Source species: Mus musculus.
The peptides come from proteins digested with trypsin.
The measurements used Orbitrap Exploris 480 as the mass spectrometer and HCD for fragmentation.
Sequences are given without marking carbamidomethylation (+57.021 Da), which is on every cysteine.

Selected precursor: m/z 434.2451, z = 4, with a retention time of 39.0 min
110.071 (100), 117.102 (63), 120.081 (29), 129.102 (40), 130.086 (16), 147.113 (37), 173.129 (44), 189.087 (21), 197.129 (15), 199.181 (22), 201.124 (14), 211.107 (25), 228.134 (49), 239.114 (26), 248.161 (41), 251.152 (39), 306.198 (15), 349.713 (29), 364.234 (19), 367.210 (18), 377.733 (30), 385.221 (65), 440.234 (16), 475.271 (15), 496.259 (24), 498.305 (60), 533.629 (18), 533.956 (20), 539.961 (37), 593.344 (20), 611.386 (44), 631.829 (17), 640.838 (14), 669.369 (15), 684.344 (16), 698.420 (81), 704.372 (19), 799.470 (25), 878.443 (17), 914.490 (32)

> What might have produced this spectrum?
VQLLHTQN(deam)TSLIHTK
Estimated confidence: very likely

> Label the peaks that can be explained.
147.113  y1
248.161  y2
385.221  y3
498.305  y4
611.386  y5
306.198  y5²⁺
698.420  y6
349.713  y6²⁺
799.470  y7
914.490  y8
640.838  y11²⁺
228.134  b2
129.102  y1-H2O
130.086  y1-NH3
367.210  y3-H2O
631.829  y11-H2O²⁺
211.107  b2-NH3
173.129  int. SL-CO
189.087  int. TS
201.124  int. SL
239.114  int. HT
251.152  int. LH
364.234  int. LLH
110.071  imm H

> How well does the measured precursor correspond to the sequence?
The m/z calculates to 434.2441, so the error is +2.4 ppm.

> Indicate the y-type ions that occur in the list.
y1, y2, y3, y4, y5, y6, y7, y8 and y11.

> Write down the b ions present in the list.
b2.

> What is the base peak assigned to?
Ion imm H is the peak at m/z 110.071: the immonium ion of histidine.